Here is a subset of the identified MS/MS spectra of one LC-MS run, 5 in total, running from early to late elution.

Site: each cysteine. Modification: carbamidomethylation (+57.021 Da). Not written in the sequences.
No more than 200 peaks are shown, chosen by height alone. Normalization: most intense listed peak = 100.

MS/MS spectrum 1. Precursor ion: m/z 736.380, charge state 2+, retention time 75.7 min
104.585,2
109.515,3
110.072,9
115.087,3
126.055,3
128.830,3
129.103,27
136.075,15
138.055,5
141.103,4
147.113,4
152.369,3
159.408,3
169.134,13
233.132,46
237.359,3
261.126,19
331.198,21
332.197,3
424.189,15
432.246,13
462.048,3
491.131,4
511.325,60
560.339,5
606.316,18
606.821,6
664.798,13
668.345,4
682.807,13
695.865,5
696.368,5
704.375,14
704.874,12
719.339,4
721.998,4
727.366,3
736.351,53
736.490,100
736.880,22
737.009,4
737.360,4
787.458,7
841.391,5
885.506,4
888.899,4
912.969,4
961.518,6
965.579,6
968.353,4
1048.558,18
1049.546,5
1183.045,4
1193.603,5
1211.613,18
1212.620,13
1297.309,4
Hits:
  M(ox)IYSSSNLKTPSK	99%
Modified residues: oxidation on M1
Chemical formula: C63H106N16O22S
Matched intensity: 42%
Backbone bonds with an ion: 8 of 12
Source protein: RNA-binding protein 27 (RBM27, Q9P2N5)
Interpreted peaks: y(1) = 147.113; y(3) = 331.198; y(4) = 432.246; y(5) = 560.339; y(7) = 787.458; y(9) = 961.518; y(10) = 1048.558; y(11) = 1211.613; y(11)^2 = 606.316; b(2) = 261.126; b(3) = 424.189; y(1)-H2O = 129.103; y(11)-H2O = 1193.603; a(2) = 233.132; parent-CH4SO^2 = 704.375; parent-H2O^2 = 727.366; imm. Y = 136.075; y(11)^2 13C = 606.821; parent-CH4SO^2 13C = 704.874; y(11) 13C = 1212.620

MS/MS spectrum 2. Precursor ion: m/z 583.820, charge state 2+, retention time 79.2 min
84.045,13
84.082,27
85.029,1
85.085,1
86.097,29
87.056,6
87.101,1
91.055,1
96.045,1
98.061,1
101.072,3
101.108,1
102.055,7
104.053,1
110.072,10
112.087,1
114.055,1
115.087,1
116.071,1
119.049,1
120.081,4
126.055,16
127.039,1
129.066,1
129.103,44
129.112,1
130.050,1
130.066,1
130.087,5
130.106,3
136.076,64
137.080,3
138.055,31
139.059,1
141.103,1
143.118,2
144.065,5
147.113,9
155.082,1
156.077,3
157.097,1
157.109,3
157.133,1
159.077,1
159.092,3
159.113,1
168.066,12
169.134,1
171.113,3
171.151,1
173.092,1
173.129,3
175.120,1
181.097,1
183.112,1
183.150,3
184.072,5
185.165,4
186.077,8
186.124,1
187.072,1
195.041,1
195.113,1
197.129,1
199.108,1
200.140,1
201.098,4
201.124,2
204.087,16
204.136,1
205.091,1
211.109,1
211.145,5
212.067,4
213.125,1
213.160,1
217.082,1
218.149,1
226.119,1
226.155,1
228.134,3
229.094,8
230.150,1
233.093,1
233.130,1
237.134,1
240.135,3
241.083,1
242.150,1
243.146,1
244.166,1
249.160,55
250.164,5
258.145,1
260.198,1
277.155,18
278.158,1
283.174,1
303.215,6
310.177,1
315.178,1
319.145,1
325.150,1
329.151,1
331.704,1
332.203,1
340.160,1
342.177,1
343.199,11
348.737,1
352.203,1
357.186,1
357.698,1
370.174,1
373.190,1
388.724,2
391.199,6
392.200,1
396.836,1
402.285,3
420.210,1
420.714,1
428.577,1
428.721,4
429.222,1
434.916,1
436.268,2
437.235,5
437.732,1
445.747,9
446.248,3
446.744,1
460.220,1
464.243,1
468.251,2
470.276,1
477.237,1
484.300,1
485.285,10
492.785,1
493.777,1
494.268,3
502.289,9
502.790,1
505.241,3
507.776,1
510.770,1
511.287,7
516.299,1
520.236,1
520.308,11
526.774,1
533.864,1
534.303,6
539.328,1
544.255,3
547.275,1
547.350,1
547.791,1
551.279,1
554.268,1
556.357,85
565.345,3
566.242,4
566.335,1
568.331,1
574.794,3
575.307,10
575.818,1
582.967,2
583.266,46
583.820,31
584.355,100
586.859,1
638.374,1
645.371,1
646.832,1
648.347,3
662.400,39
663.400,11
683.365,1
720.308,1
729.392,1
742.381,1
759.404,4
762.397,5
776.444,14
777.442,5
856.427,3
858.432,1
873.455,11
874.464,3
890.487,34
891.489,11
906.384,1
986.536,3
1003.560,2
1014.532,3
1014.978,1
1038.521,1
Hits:
  YLNNPYVRK	99%
Modified residues: none
Chemical formula: C54H83N15O14
Matched intensity: 47%
Backbone bonds with an ion: 8 of 8
Source protein: Lysosomal protective protein (CTSA, P10619)
Interpreted peaks: y(1) = 147.113; y(2) = 303.215; y(3) = 402.285; y(4) = 565.345; y(4)^2 = 283.174; y(5) = 662.400; y(5)^2 = 331.704; y(6) = 776.444; y(6)^2 = 388.724; y(7) = 890.487; y(7)^2 = 445.747; y(8)^2 = 502.289; b(2) = 277.155; b(3) = 391.199; b(4) = 505.241; b(8)^2 = 510.770; y(1)-H2O = 129.103; y(1)-NH3 = 130.087; y(5)-NH3 = 645.371; y(7)-NH3 = 873.455; y(7)-NH3^2 = 437.235; y(8)-NH3 = 986.536; y(8)-NH3^2 = 493.777; b(3)-H2O = 373.190; a(2) = 249.160; parent-NH3^2 = 575.307; parent^2 = 583.820; internal-LN-CO = 200.140; internal-NN-CO = 201.098; internal-LN = 228.134; internal-NN = 229.094; internal-LNN = 342.177; imm. K-NH3 = 84.082; imm. L/I = 86.097; imm. N = 87.056; imm. K = 101.108; imm. R-NH3 = 112.087; imm. R = 129.112; imm. Y = 136.076; imm. K-NH3 13C = 85.085; imm. L/I 13C = 87.101; imm. Y 13C = 137.080; a(2) 13C = 250.164; b(2) 13C = 278.158; b(3) 13C = 392.200; y(7)^2 13C = 446.248; y(8)^2 13C = 502.790; y(5) 13C = 663.400; y(6) 13C = 777.442; y(7)-NH3 13C = 874.464; y(7) 13C = 891.489

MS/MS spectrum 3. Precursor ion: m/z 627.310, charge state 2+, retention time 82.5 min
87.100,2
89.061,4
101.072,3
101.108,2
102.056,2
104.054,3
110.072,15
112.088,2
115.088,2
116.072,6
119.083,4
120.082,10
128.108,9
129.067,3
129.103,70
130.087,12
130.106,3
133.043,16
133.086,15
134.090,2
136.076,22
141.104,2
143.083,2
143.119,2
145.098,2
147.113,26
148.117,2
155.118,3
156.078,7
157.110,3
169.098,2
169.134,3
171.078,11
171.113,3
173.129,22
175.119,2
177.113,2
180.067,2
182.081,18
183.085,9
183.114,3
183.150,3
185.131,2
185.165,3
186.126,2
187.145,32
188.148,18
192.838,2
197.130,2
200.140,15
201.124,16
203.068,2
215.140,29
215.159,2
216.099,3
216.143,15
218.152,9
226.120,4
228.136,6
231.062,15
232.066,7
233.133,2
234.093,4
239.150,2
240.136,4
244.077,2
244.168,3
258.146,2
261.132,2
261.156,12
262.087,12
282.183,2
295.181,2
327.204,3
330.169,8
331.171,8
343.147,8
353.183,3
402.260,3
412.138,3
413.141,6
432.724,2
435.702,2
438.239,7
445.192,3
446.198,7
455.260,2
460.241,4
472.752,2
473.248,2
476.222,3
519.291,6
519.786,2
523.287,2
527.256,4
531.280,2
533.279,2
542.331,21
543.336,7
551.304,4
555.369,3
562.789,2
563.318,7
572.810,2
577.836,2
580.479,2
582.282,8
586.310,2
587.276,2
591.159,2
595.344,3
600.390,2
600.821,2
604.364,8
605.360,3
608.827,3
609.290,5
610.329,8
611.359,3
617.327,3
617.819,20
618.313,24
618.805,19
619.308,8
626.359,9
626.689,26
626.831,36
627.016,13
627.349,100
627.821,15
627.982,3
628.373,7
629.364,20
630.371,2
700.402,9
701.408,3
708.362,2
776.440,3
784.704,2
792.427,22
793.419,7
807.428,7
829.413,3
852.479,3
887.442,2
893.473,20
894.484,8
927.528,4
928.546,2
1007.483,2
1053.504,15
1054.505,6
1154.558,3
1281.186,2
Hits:
  VTCTYSPALNK	90%
Modified residues: only the fixed ones
Chemical formula: C54H88N14O18S
Matched intensity: 34%
Backbone bonds with an ion: 8 of 10
Source protein: Cellular tumor antigen p53 (TP53, P04637)
Interpreted peaks: y(1) = 147.113; y(2) = 261.156; y(5) = 542.331; y(6) = 629.364; y(7) = 792.427; y(8) = 893.473; y(9) = 1053.504; y(9)^2 = 527.256; y(10) = 1154.558; b(2) = 201.124; y(1)-H2O = 129.103; y(1)-NH3 = 130.087; y(6)-H2O = 611.359; y(8)-H2O^2 = 438.239; b(2)-H2O = 183.114; b(3)-H2O = 343.147; a(2) = 173.129; parent-H2O^2 = 618.313; parent-NH3^2 = 618.805; internal-PAL = 282.183; imm. K = 101.108; imm. C(cam) = 133.043; imm. Y = 136.076; y(1)-H2O 13C = 130.106; y(1) 13C = 148.117; y(5) 13C = 543.336; parent-NH3^2 13C = 619.308; y(6) 13C = 630.371; y(8) 13C = 894.484; y(9) 13C = 1054.505

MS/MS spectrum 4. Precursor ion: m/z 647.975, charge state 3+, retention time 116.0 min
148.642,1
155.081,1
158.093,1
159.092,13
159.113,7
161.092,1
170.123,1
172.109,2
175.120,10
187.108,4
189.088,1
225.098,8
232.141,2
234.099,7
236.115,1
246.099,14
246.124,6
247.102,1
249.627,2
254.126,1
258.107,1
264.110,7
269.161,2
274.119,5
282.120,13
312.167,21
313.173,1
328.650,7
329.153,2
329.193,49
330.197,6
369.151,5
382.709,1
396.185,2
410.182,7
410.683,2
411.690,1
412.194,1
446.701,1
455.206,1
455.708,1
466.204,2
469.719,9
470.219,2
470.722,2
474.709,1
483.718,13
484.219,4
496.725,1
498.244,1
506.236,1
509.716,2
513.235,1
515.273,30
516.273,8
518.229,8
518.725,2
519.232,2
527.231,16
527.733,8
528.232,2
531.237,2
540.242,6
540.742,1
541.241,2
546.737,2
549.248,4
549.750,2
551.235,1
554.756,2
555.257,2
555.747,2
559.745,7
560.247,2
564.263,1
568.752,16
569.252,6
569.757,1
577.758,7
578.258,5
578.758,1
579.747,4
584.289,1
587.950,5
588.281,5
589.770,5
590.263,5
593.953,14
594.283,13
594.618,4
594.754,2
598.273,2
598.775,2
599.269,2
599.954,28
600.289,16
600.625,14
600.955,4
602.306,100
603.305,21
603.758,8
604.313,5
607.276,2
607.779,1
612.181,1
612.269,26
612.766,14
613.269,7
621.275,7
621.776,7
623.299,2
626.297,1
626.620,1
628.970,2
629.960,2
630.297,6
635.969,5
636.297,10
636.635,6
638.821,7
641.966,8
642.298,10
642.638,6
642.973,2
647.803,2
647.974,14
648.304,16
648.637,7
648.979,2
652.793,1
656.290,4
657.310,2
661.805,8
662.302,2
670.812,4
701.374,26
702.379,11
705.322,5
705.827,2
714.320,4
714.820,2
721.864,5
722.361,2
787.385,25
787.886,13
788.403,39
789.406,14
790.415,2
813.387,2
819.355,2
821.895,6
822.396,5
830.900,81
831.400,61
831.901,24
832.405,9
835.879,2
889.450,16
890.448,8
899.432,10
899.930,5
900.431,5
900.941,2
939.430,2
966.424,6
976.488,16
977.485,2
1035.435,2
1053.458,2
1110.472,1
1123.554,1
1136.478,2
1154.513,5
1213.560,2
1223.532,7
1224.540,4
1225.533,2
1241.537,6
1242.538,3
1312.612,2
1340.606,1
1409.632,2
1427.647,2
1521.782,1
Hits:
  GSHSMRYFSTSVSWPGR	99%
Modified residues: none
Chemical formula: C85H124N26O25S
Matched intensity: 82%
Backbone bonds with an ion: 16 of 16
Interpreted peaks: y(1) = 175.120; y(2) = 232.141; y(3) = 329.193; y(4) = 515.273; y(5) = 602.306; y(6) = 701.374; y(7) = 788.403; y(8) = 889.450; y(9) = 976.488; y(10) = 1123.554; y(12)^2 = 721.864; y(13)^2 = 787.385; y(14)^2 = 830.900; y(15)^2 = 899.432; y(15)^3 = 599.954; y(16)^3 = 628.970; b(3) = 282.120; b(4) = 369.151; b(6) = 656.290; b(6)^2 = 328.650; b(7) = 819.355; b(7)^2 = 410.182; b(8) = 966.424; b(8)^2 = 483.718; b(9) = 1053.458; b(9)^2 = 527.231; b(10) = 1154.513; b(10)^2 = 577.758; b(11) = 1241.537; b(11)^2 = 621.275; b(12) = 1340.606; b(12)^2 = 670.812; b(13) = 1427.647; b(13)^2 = 714.320; y(1)-NH3 = 158.093; y(3)-NH3 = 312.167; y(4)-NH3 = 498.244; y(4)-NH3^2 = 249.627; y(5)-H2O = 584.289; y(14)-H2O^2 = 821.895; b(3)-H2O = 264.110; b(8)-H2O^2 = 474.709; b(9)-H2O = 1035.435; b(9)-H2O^2 = 518.229; b(10)-H2O = 1136.478; b(10)-H2O^2 = 568.752; b(11)-H2O = 1223.532; b(11)-H2O^2 = 612.269; b(12)-H2O^2 = 661.805; b(13)-H2O = 1409.632; b(13)-H2O^2 = 705.322; a(3) = 254.126; a(12) = 1312.612; parent-H2O^3 = 641.966; parent-NH3^3 = 642.298; parent^3 = 647.974; internal-PG = 155.081; internal-SV-CO = 159.113; internal-ST-CO = 161.092; internal-SV = 187.108; internal-ST = 189.088; internal-SH = 225.098; internal-SW-CO = 246.124; internal-SW = 274.119; imm. W = 159.092; y(3)-NH3 13C = 313.173; b(6)^2 13C = 329.153; y(3) 13C = 330.197; b(7)^2 13C = 410.683; b(8)^2 13C = 484.219; y(4) 13C = 516.273; b(9)^2 13C = 527.733; b(9)^2 13C2 = 528.232; b(10)-H2O^2 13C = 569.252; b(10)-H2O^2 13C2 = 569.757; b(10)^2 13C = 578.258; b(10)^2 13C2 = 578.758; y(15)^3 13C = 600.289; y(15)^3 13C2 = 600.625; y(15)^3 13C3 = 600.955; y(5) 13C = 603.305; y(5) 13C2 = 604.313; b(11)-H2O^2 13C = 612.766; b(11)-H2O^2 13C2 = 613.269; b(11)^2 13C = 621.776; parent-NH3^3 13C = 642.638; parent-NH3^3 13C2 = 642.973; parent^3 13C = 648.304; parent^3 13C2 = 648.637; b(12)-H2O^2 13C = 662.302; y(6) 13C = 702.379; b(13)-H2O^2 13C = 705.827; b(13)^2 13C = 714.820; y(12)^2 13C = 722.361; y(13)^2 13C = 787.886; y(7) 13C = 789.406; y(7) 13C2 = 790.415; y(14)-H2O^2 13C = 822.396; y(14)^2 13C = 831.400; y(14)^2 13C2 = 831.901; y(14)^2 13C3 = 832.405; y(8) 13C = 890.448; y(15)^2 13C = 899.930; y(15)^2 13C2 = 900.431; y(9) 13C = 977.485; b(11)-H2O 13C = 1224.540; b(11)-H2O 13C2 = 1225.533; b(11) 13C = 1242.538

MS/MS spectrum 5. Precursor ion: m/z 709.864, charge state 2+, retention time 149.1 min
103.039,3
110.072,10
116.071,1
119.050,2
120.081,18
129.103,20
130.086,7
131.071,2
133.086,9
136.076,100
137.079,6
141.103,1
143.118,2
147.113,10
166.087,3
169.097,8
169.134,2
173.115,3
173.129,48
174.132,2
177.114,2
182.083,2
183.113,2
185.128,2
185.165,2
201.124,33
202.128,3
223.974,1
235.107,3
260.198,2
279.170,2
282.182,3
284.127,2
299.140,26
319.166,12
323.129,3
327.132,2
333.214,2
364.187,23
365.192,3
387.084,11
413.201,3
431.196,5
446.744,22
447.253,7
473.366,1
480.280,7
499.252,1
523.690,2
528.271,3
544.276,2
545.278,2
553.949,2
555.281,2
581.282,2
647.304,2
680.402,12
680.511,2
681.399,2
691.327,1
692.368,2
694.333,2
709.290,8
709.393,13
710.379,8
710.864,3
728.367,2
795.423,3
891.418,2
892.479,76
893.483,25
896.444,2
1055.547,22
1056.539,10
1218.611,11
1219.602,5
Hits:
  SLYYPDSLFSVK	99%
Modified residues: none
Chemical formula: C68H99N13O20
Matched intensity: 74%
Backbone bonds with an ion: 8 of 11
Source protein: CREB3 regulatory factor (CREBRF, Q8IUR6)
Interpreted peaks: y(1) = 147.113; y(3) = 333.214; y(4) = 480.280; y(6) = 680.402; y(7) = 795.423; y(8) = 892.479; y(8)^2 = 446.744; y(9) = 1055.547; y(9)^2 = 528.271; y(10) = 1218.611; b(2) = 201.124; b(3) = 364.187; y(1)-H2O = 129.103; y(1)-NH3 = 130.086; b(2)-H2O = 183.113; a(2) = 173.129; internal-FS = 235.107; internal-YY-CO = 299.140; internal-YY = 327.132; internal-PDSL = 413.201; internal-PDSLFS = 647.304; imm. F = 120.081; imm. Y = 136.076; imm. Y 13C = 137.079; a(2) 13C = 174.132; b(2) 13C = 202.128; b(3) 13C = 365.192; y(8) 13C = 893.483

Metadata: Material from Homo sapiens was analysed. Sample details: material: glioblastoma cell line cells. How were the ions fragmented? By HCD.